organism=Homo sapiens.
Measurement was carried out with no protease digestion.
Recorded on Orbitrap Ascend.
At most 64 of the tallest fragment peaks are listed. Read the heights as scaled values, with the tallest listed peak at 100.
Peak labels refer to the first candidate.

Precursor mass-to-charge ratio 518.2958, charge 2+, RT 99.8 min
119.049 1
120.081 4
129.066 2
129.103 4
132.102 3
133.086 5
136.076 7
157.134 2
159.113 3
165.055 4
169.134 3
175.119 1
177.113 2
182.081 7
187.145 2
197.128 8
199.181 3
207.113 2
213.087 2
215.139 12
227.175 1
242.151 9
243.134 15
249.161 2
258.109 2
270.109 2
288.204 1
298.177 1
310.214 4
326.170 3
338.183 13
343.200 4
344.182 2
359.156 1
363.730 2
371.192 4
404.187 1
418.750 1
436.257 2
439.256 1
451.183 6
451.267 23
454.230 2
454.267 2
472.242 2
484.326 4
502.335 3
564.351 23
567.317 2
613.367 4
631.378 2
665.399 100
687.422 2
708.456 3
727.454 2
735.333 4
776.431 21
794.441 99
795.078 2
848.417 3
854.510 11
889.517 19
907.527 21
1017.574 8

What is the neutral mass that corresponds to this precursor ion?
1034.577 Da, which is the difference m/z − 1.00728 multiplied by 2.

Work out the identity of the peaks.
b2: 129.066
Y immonium: 136.076
y1: 182.081
int TL-CO: 187.145
int TL-H2O: 197.128
int LL-CO: 199.181
int TL: 215.139
int LL: 227.175
b3: 242.151
int LE: 243.134
int LET-H2O: 326.170
y2: 338.183
a4: 343.200
int LET: 344.182
b4: 371.192
b8-H2O²⁺: 418.750
y3: 451.267
b5-H2O: 454.230
y7²⁺: 454.267
b5: 472.242
int TLLR: 484.326
y4: 564.351
b6-H2O: 567.317
y5: 665.399
y6-H2O: 776.431
y6: 794.441
b8: 854.510
y7-H2O: 889.517
y7: 907.527

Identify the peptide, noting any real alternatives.
1) GALETLLRY: 99%

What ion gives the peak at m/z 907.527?
The ion observed at m/z 907.527 is y7. It represents the last 7 residues (LETLLRY), charge 1+.

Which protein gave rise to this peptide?
Programmed cell death 6-interacting protein (PDCD6IP, Q8WUM4), residues 63 to 71.